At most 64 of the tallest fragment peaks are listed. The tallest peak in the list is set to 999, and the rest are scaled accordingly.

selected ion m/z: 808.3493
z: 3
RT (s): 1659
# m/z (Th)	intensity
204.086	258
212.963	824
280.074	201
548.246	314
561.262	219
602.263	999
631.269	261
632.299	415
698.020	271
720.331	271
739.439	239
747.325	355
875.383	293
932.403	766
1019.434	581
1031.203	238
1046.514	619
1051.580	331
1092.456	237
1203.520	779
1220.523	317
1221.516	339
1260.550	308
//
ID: EPGPQGPGEGADAGPSSGQDAEDAAR
Match confidence: 0.90
Modified residues: none; Formula: C96H147N31O43; Calculated monoisotopic mass: 2422.0269 Da; Mass error: -0.3 ppm; Intensity explained: 62%; Cleavages seen: 10 of 25; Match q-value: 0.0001; Stretches of unproven order: E1-G8, E9-D12, P15-S16, E22-R26
Assignments:
ion	m/z
y5	561.262
y6	632.299
y7	747.325
y8	875.383
y9	932.403
y10	1019.434
y12	1203.520
y12^2	602.263
y13	1260.550
b8	720.331
b12	1092.456
b14	1220.523
b6-18	548.246

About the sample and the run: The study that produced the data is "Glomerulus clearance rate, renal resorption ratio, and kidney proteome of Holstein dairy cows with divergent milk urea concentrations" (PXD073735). Sample source (organism): Bos taurus. The sample: strain: German Holstein; material: kidney cortex and medulla; medium: total mixed ration, 15% crude protein. Digested with trypsin. The mass spectrometer used for acquisition was Q Exactive HF.